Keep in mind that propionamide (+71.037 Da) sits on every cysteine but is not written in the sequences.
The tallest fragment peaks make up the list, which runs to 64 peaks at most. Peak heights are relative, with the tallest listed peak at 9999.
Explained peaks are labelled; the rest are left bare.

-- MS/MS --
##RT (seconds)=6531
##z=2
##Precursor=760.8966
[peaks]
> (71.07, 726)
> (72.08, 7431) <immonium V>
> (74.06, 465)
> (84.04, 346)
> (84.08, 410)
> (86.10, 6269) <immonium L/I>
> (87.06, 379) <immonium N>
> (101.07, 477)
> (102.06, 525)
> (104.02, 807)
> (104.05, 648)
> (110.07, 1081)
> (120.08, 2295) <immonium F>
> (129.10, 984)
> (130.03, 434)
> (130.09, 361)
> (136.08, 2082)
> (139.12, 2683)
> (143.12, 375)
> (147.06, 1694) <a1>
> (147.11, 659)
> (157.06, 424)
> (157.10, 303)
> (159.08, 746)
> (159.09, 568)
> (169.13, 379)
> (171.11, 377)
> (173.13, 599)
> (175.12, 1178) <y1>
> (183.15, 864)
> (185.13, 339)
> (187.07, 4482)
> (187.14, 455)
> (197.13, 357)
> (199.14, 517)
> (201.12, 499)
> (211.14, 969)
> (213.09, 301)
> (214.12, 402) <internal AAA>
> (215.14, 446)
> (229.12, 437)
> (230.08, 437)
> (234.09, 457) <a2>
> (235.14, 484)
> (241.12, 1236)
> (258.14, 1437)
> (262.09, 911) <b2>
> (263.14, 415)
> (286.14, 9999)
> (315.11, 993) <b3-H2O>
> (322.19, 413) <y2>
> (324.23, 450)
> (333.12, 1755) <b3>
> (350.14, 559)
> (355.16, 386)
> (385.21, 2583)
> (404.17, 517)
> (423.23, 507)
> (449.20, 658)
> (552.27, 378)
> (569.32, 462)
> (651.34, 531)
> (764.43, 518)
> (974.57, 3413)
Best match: CSAAALDVLANVFR (confidence 0.90)
Mods: only the fixed ones
Error: -2.0 ppm
Share of listed intensity explained: 32%
Cleavages seen: 4 of 13
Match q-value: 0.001
Protein: Transportin-2 (TNPO2, O14787)
Protein positions: 375-388
Species: Homo sapiens
Order taken from the database: C1-S2, A4-V12
Probable co-eluting peptide: DAVVYPILVEFTR (2+, m/z 761.42): b2 187.07, b3 286.14, b4 385.21, y3 423.23, y4 552.27, y5 651.34, y6 764.43, y8 974.57

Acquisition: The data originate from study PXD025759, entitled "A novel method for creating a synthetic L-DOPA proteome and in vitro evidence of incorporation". The sample was prepared from Homo sapiens. Experimental condition: strain: SH-SY5Y; material: cell lysate tryptic digest (pooled, untreated cells); treatment: none (unconverted control digest); dose: none. Proteolysis: trypsin. Instrument: Q Exactive.